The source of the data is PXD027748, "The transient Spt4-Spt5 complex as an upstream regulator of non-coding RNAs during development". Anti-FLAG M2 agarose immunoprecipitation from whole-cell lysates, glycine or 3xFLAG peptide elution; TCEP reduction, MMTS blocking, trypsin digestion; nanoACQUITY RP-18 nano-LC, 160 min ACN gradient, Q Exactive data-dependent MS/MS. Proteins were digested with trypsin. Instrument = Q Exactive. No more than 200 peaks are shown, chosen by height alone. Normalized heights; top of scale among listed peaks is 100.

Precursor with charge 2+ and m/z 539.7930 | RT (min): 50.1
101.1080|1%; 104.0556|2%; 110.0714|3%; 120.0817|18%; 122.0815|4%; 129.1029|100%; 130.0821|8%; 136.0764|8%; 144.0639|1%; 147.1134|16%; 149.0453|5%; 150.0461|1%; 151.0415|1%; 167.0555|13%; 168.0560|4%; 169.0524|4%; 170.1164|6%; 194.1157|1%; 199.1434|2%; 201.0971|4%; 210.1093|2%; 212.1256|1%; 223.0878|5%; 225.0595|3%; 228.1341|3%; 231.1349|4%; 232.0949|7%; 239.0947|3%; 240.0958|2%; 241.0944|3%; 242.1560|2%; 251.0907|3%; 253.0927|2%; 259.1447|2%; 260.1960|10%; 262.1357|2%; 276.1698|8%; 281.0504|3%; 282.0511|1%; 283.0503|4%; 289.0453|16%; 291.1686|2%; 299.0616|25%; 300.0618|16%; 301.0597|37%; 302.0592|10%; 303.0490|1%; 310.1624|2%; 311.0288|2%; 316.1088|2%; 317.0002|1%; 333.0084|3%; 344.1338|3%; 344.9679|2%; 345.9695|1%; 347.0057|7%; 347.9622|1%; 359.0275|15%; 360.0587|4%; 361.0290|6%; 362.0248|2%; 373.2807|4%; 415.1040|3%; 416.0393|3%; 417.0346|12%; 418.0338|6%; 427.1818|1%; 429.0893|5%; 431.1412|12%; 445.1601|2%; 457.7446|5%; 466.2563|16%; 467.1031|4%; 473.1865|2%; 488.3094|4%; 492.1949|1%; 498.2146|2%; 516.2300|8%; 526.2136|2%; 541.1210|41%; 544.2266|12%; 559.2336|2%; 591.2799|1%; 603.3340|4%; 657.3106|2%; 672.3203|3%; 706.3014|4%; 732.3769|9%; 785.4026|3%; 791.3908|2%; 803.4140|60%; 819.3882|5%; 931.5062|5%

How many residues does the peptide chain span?
Its length is 9 residues.

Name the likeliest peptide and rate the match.
FKAEDDIIK
Conf.: 99%

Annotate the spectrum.
129.1029,y(1)-H2O
803.4140,y(7)
120.0817,Imm-F
147.1134,y(1)
466.2563,y(8)^2
431.1412,internal AEDD
260.1960,y(2)
732.3769,y(6)
276.1698,b(2)
819.3882,b(7)
457.7446,y(8)-NH3^2
931.5062,y(8)
373.2807,y(3)
488.3094,y(4)
603.3340,y(5)
706.3014,b(6)
785.4026,y(7)-H2O
259.1447,b(2)-NH3
473.1865,internal EDDI
791.3908,a(7)
591.2799,b(5)
101.1080,Imm-K

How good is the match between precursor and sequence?
The calculated m/z comes out at 539.7926, for an error of +0.8 ppm.